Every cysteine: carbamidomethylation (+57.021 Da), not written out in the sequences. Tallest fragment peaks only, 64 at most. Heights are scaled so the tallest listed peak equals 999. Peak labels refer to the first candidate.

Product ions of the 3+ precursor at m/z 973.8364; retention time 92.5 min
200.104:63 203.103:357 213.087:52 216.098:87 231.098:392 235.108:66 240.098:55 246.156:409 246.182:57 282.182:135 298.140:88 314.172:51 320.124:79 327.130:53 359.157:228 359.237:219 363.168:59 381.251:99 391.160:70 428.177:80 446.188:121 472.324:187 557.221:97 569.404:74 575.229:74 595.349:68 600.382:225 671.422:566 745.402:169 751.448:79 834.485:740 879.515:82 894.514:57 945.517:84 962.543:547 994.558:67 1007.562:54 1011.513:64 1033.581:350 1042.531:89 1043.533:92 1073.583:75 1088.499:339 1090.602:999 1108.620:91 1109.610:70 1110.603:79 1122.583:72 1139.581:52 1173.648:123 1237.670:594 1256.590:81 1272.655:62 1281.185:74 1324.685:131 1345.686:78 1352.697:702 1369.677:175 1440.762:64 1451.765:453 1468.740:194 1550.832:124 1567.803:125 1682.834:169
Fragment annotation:
y2 +AR: 246.156
y3 +I: 359.237
y4 +L: 472.324
y5 +Q: 600.382
y6 +A: 671.422
y7 +Y: 834.485
y8 +Q: 962.543
y9 +A: 1033.581
y10 +G: 1090.602
y11 +F: 1237.670
y12 +D: 1352.697
y13 +V: 1451.765
y14 +V: 1550.832
y18 2+: 994.558
y23 2+: 1281.185
b2 +TE: 231.098
b3 +Q: 359.157
b4 +S: 446.188
b5 +E: 575.229
b9: 1088.499
b11 +PA: 1256.590
b12 +L: 1369.677
b13 +V: 1468.740
b14 +V: 1567.803
b15 +D: 1682.834
y8-NH3: 945.517
y10-NH3: 1073.583
y23-NH3 2+: 1272.655
b2-H2O: 213.087
b4-H2O: 428.177
b5-H2O: 557.221
a2: 203.103
AQ internal: 200.104
QS internal: 216.098
YA internal: 235.108
PAL internal: 282.182
VVD internal: 314.172
DFG internal: 320.124
AQY internal: 363.168
PALV internal: 381.251
DFGA internal: 391.160
PALVVD internal: 595.349
Best hit: TEQSETQQRPALVVDFGAQYAQLIAR (99%)
Mods: none; Chemical formula: C127H203N37O42; Calculated monoisotopic mass: 2918.4886 Da; Mass error: -0.4 ppm; Share of listed intensity explained: 85%; Bonds covered: 20 of 25; Observed mass: 2918.487 Da; Order not shown by the fragments: T1-E2, T6-Q8, P10-A11, A25-R26

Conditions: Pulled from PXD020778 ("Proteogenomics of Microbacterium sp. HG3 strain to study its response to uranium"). Taxonomy: Microbacterium sp. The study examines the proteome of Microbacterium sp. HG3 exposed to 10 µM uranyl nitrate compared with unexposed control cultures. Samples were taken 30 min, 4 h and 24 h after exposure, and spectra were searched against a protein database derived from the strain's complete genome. Recorded for this sample: strain: HG3. The enzyme used for digestion was trypsin. These spectra were measured on Q Exactive HF.